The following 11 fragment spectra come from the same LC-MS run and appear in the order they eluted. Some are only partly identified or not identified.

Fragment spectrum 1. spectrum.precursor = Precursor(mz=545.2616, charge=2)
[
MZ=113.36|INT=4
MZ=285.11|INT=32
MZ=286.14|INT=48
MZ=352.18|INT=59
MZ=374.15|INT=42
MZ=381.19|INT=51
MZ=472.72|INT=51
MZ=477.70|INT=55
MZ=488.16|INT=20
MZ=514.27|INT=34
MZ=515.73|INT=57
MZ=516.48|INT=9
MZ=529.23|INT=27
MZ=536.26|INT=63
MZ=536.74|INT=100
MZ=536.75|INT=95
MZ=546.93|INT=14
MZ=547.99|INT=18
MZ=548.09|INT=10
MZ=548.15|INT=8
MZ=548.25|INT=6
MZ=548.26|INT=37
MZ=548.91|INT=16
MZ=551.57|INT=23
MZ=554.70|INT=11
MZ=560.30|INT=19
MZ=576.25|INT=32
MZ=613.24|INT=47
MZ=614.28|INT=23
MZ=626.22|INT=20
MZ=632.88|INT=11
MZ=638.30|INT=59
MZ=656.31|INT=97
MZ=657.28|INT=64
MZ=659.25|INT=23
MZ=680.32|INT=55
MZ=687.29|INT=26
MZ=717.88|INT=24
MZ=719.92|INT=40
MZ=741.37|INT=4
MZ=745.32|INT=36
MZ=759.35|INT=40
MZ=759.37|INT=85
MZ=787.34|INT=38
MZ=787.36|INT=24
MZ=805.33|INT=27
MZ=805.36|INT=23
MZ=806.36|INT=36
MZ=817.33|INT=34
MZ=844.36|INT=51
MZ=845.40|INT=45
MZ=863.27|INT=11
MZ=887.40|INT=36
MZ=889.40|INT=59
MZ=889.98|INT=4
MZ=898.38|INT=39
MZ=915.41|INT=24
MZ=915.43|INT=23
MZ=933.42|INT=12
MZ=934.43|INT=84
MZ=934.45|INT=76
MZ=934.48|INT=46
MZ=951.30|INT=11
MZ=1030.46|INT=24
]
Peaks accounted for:
374.15  internal NMQ
536.26  parent-H2O++
536.75  parent-NH3++
548.26  y4
638.30  b5-H2O
656.31  b5
787.36  b6
805.36  y6
898.38  b7-NH3
915.41  b7
933.42  y7
Rank 1: RQQENMQR (very likely)
Mods: none
Protein's organism: Homo sapiens

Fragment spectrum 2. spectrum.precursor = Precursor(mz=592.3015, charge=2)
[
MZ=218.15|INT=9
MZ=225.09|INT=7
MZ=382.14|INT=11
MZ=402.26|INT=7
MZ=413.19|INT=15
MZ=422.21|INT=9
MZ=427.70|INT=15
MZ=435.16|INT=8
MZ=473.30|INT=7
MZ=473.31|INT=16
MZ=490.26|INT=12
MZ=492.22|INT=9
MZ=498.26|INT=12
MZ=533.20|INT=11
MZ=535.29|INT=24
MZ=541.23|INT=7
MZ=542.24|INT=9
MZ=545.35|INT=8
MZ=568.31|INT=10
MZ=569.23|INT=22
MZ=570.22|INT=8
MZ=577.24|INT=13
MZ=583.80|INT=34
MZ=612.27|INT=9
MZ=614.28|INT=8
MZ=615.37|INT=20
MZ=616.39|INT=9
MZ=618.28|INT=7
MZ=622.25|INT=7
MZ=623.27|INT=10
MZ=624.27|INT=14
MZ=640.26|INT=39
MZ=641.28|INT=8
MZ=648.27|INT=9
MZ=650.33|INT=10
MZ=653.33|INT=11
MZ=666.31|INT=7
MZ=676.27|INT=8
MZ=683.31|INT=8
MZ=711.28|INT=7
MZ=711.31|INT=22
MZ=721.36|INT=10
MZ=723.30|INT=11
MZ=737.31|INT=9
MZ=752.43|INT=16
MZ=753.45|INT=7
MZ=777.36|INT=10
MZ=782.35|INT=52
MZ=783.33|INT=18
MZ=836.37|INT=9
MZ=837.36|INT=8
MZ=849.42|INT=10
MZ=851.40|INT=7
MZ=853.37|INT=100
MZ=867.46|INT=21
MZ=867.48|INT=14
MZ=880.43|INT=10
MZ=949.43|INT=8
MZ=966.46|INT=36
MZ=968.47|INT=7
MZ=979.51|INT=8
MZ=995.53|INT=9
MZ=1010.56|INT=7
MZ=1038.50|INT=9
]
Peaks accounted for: no ion series assigned
Rank 1: unassigned

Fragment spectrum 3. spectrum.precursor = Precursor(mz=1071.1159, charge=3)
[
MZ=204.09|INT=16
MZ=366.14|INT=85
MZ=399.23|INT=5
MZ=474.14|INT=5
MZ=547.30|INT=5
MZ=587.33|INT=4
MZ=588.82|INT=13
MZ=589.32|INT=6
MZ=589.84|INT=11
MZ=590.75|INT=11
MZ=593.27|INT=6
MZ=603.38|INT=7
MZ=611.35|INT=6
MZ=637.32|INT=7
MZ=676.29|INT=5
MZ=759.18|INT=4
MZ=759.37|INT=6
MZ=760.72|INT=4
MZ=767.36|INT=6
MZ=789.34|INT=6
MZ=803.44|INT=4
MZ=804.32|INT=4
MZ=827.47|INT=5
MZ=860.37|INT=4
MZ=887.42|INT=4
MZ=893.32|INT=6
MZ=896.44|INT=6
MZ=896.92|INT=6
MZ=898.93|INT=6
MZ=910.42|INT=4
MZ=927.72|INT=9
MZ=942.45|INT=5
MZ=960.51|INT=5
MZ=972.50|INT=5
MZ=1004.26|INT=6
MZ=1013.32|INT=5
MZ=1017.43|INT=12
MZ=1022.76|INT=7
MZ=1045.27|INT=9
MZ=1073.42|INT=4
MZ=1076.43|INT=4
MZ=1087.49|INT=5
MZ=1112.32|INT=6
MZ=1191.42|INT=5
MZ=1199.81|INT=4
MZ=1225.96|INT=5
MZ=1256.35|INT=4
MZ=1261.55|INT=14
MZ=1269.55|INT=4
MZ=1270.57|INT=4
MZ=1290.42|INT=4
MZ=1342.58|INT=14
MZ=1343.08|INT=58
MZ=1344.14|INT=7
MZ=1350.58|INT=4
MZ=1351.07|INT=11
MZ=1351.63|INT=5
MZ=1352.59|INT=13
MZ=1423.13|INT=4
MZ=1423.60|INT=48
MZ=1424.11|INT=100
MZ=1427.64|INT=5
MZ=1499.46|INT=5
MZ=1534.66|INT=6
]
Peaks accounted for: no ion series assigned
Rank 1: no confident match

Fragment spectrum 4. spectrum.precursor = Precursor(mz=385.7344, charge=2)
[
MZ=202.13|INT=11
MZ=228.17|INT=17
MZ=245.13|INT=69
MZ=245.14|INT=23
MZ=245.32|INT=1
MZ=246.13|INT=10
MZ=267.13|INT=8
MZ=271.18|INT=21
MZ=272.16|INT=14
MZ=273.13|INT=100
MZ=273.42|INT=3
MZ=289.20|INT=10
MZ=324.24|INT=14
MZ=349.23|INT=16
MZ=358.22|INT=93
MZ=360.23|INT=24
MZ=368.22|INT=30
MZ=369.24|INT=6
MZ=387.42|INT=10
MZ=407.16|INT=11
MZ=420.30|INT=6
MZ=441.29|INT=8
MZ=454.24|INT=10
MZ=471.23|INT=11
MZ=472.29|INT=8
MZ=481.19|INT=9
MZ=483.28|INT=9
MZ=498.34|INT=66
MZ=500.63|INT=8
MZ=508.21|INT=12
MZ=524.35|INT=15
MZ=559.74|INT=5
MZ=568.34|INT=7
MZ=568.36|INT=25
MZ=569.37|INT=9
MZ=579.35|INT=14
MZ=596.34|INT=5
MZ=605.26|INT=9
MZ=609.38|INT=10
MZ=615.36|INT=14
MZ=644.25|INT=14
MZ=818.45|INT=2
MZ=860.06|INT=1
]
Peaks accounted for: no ion series assigned
Rank 1: unidentified

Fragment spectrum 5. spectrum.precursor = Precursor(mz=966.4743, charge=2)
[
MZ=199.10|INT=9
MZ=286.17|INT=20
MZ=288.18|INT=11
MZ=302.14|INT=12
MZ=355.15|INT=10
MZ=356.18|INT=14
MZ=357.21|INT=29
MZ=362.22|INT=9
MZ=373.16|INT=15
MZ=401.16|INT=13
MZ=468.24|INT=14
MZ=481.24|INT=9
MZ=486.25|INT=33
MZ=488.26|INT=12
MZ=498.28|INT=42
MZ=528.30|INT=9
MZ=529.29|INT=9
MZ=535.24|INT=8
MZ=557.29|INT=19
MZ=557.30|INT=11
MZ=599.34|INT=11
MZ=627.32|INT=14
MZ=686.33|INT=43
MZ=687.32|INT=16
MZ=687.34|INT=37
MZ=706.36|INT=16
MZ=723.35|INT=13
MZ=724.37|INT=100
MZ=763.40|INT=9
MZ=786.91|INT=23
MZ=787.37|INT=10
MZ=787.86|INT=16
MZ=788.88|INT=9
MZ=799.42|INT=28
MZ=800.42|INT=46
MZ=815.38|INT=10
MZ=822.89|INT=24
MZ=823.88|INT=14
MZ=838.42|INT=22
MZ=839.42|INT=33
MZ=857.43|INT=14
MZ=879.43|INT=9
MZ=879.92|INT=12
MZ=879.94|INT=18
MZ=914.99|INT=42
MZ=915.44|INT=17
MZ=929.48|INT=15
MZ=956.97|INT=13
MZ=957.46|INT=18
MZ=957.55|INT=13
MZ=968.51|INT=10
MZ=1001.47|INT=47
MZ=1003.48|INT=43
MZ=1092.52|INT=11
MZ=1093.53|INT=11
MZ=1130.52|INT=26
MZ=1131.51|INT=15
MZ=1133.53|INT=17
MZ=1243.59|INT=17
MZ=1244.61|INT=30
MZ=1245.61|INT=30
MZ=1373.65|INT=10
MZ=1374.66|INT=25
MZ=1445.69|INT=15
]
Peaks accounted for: no ion series assigned
Rank 1: unknown

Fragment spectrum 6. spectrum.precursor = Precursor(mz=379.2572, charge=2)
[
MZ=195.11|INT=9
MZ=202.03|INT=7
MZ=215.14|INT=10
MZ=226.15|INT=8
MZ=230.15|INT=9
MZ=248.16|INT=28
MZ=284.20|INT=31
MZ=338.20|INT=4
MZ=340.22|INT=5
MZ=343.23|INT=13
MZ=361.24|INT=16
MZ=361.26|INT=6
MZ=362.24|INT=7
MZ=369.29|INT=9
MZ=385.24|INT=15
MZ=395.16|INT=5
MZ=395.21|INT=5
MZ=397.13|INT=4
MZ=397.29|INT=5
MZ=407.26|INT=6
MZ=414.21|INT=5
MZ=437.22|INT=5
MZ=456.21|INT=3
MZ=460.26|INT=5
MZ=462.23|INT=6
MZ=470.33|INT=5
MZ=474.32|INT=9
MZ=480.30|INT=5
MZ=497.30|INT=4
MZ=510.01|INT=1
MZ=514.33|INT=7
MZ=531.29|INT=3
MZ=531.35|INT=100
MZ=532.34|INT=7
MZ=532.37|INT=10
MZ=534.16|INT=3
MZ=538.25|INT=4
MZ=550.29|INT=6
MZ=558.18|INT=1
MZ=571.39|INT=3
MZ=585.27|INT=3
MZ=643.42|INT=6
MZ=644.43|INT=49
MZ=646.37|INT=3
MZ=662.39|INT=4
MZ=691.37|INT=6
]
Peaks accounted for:
215.14  internal IT
248.16  y2
284.20  b3
343.23  y3-H2O
361.24  y3
385.24  internal GIIT
474.32  y4
531.35  y5
644.43  y6
Rank 1: LLGIITK (very likely)
Mods: none

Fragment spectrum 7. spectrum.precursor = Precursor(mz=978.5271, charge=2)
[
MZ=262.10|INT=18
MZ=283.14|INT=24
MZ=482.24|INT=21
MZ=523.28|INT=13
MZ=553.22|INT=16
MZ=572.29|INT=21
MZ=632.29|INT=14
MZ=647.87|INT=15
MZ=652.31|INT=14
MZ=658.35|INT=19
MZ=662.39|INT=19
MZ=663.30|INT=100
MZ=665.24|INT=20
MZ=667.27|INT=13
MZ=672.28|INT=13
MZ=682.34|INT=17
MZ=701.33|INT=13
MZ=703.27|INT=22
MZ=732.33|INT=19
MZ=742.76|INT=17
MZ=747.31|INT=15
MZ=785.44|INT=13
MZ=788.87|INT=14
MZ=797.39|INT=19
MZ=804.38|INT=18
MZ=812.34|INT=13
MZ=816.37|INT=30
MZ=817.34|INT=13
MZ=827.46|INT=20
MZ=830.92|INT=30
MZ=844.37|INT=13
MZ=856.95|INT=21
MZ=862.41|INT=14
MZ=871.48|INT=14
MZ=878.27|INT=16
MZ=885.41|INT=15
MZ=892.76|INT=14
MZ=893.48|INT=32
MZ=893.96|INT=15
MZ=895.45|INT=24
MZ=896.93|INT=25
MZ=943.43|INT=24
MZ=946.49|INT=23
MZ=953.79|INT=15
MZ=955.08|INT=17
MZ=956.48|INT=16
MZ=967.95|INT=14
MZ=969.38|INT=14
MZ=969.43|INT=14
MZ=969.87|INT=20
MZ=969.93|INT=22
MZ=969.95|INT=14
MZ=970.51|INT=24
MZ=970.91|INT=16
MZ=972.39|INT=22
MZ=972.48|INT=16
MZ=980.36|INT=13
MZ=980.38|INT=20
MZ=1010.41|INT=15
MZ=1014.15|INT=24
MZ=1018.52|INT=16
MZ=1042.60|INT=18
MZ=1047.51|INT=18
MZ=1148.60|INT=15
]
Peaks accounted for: no ion series assigned
Rank 1: no reliable match

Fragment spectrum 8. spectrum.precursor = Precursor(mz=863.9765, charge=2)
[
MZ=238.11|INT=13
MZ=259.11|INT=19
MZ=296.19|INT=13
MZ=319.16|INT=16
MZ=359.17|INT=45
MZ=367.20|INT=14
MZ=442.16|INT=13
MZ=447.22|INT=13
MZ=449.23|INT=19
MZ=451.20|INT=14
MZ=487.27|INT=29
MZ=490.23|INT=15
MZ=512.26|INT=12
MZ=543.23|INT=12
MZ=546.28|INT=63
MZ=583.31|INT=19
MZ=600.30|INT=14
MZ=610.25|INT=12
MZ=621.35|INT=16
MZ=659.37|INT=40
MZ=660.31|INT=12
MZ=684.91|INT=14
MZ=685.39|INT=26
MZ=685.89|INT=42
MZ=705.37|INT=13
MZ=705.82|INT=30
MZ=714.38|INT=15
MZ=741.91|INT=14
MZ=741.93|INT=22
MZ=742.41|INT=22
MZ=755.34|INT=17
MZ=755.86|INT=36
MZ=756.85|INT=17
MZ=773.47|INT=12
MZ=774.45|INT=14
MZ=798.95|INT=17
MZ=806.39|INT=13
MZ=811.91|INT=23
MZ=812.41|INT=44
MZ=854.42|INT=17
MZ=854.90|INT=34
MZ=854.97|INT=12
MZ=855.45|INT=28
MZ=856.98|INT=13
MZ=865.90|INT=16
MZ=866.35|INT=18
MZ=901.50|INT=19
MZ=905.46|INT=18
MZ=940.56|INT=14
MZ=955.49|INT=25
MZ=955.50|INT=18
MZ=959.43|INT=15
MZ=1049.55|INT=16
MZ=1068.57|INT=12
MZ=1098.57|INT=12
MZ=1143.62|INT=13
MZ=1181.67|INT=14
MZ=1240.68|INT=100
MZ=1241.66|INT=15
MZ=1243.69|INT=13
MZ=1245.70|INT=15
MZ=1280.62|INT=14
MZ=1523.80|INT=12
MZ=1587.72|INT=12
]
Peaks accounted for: no ion series assigned
Rank 1: no peptide assigned

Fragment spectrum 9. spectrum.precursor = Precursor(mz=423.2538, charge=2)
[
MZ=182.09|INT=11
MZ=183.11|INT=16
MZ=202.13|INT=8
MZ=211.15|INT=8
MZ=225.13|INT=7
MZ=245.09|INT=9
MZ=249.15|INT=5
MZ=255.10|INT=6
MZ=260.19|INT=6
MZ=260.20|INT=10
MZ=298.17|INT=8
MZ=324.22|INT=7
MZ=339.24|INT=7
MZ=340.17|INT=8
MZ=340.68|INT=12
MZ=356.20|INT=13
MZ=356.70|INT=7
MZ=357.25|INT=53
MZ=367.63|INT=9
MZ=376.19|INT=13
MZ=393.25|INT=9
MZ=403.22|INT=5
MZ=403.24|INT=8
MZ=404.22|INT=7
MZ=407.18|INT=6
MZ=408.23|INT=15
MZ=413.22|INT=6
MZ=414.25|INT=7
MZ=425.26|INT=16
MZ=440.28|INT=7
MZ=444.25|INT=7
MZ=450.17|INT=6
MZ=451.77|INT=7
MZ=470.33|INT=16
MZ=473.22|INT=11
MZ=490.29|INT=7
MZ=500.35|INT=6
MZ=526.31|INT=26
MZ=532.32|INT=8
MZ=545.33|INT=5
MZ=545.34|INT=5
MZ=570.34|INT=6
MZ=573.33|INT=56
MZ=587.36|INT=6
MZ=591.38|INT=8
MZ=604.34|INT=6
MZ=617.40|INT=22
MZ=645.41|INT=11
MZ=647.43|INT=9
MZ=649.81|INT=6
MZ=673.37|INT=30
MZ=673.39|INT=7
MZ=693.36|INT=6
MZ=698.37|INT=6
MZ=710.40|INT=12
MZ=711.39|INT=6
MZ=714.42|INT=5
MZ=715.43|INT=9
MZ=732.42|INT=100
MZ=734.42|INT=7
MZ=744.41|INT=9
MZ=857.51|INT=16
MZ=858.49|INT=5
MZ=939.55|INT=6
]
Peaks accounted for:
260.20  y2
324.22  internal LPL
357.25  y3
376.19  b3
414.25  parent-H2O++
470.33  y4
617.40  y5
714.42  y6-H2O
732.42  y6
Rank 1: LDFLPLK (very likely)
Mods: none
Protein's organism: Homo sapiens

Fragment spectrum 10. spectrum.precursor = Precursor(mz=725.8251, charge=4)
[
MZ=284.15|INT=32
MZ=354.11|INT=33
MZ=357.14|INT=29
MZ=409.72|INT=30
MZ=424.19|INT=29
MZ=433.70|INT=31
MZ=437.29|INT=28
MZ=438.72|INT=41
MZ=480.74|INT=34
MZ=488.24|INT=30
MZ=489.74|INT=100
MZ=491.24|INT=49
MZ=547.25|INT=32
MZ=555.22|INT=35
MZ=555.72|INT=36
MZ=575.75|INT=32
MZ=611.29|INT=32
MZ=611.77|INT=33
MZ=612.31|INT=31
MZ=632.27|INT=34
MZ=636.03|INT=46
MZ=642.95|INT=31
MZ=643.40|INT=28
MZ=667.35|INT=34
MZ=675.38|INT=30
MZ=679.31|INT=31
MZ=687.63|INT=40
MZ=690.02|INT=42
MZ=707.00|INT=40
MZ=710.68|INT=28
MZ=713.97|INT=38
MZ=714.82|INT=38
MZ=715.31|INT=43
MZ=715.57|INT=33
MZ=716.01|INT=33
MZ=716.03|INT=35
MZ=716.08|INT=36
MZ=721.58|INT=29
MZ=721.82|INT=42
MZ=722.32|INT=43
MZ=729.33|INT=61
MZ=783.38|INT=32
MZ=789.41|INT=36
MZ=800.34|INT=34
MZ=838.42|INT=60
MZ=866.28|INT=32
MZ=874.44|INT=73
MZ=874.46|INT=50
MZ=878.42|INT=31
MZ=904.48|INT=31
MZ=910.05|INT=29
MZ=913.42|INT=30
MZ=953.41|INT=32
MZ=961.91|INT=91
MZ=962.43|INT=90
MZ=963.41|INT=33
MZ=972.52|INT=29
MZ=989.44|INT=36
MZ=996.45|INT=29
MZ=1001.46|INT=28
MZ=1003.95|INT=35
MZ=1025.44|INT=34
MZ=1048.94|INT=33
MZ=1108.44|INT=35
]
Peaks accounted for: no ion series assigned
Rank 1: no confident match

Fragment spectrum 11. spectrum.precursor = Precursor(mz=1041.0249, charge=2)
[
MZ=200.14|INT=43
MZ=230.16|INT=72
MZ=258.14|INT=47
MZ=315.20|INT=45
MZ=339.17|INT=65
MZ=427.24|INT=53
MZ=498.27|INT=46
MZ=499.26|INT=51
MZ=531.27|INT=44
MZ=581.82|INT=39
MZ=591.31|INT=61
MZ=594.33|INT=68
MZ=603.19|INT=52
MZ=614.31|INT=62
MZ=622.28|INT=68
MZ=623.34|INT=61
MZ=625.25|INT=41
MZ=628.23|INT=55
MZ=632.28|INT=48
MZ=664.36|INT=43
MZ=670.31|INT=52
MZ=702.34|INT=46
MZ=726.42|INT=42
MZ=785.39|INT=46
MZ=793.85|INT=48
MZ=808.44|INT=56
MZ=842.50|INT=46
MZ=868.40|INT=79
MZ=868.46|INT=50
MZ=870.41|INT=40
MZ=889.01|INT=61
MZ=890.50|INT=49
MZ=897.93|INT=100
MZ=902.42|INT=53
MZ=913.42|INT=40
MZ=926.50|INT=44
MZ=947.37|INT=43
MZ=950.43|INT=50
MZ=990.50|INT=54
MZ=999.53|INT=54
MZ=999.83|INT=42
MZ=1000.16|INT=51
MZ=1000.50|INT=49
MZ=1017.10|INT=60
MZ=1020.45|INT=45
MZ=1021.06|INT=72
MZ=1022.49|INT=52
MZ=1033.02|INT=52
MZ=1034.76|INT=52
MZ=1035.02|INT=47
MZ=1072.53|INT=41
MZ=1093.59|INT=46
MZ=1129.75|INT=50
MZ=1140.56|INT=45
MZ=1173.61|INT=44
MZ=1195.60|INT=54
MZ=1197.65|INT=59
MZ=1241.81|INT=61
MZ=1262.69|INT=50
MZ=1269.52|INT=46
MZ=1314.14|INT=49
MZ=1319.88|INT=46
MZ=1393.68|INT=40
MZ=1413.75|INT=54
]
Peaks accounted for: no ion series assigned
Rank 1: unknown

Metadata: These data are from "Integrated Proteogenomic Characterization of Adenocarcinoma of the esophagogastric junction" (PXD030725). The sample comes from Homo sapiens. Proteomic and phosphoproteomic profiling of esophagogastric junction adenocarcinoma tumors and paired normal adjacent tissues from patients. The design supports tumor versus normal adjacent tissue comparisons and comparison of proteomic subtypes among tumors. Cleaved with trypsin. Mass spectrometer: autoflex.